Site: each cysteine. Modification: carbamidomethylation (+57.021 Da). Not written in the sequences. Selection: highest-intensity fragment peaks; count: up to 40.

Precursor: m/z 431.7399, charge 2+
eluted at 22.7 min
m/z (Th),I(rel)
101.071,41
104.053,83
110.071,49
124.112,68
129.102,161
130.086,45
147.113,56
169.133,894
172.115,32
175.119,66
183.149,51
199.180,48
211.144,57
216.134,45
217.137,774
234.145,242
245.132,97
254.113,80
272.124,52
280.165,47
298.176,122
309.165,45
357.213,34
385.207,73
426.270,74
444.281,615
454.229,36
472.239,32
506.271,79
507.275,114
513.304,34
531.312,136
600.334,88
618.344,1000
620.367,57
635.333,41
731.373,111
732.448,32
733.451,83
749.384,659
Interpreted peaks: y(1) = 147.113, y(2) = 234.145, y(4) = 444.281, y(5) = 531.312, y(6) = 618.344, y(7) = 749.384, b(2) = 245.132, y(1)-H2O = 129.102, y(1)-NH3 = 130.086, y(2)-H2O = 216.134, y(4)-H2O = 426.270, y(5)-H2O = 513.304, y(6)-H2O = 600.334, y(7)-H2O = 731.373, a(2) = 217.137, PL-CO internal = 183.149, PL internal = 211.144, SSP-H2O internal = 254.113, SSP internal = 272.124, SPL-H2O internal = 280.165, SPL internal = 298.176, SSPL internal = 385.207, imm M = 104.053
Possible identities: {"IMSSPLSK": "99%"}
Calculated monoisotopic mass: 861.4630 Da; Matched intensity: 73%; Bonds covered: 6 of 7; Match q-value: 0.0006; Order not shown by the fragments: P5-L6

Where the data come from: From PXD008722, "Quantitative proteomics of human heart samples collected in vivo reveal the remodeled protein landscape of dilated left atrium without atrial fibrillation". The sample derives from Homo sapiens. The proteins were cleaved with trypsin. MS instrument: Q Exactive | fragmentation: HCD.